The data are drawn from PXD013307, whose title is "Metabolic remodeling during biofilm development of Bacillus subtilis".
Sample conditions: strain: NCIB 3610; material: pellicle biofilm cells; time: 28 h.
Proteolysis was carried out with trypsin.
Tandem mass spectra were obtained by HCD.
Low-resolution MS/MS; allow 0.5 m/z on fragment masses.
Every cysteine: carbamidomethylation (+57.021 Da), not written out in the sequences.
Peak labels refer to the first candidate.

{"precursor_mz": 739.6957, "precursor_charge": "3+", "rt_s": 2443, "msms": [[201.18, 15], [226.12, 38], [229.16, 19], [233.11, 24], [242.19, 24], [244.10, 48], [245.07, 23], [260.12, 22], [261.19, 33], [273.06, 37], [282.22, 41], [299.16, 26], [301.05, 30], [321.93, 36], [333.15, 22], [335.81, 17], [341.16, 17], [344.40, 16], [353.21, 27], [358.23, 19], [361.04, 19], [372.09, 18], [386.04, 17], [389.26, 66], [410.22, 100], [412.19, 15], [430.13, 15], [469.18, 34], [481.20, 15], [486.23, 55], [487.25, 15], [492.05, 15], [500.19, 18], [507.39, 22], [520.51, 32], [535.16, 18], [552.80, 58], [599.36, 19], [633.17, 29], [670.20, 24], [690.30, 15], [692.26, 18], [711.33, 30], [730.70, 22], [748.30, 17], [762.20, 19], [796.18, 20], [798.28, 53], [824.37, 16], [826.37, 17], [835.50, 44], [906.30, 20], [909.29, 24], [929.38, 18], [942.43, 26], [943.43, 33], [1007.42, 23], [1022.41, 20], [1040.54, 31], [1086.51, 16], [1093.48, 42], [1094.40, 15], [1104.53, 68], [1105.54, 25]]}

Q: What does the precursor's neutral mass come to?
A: The calculation (m/z − 1.00728) × 3 returns 2216.065 Da.

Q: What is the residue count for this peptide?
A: The peptide has 20 residues.

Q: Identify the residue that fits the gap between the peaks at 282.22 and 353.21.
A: gap=70.99; residue=alanine (A); residue mass=71.04

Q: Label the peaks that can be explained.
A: 261.19 [y2+] | 389.26 [y3+] | 486.23 [y4+] | 748.30 [y6+] | 835.50 [y7+] | 1007.42 [y9+] | 1104.53 [y10+] | 552.80 [y10++] | 282.22 [b3+] | 353.21 [b4+] | 1086.51 [y10-H2O+] | 906.30 [y8+ or b17-H2O++] | 487.25 [y4+ iso1] | 1105.54 [y10+ iso1]

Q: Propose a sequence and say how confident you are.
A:
- AIPAIQPYQMPTASDM[Oxidation]PQNK (confidence 99%)

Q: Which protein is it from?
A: Isochorismatase (dhbB, P45743), residues 2 to 21.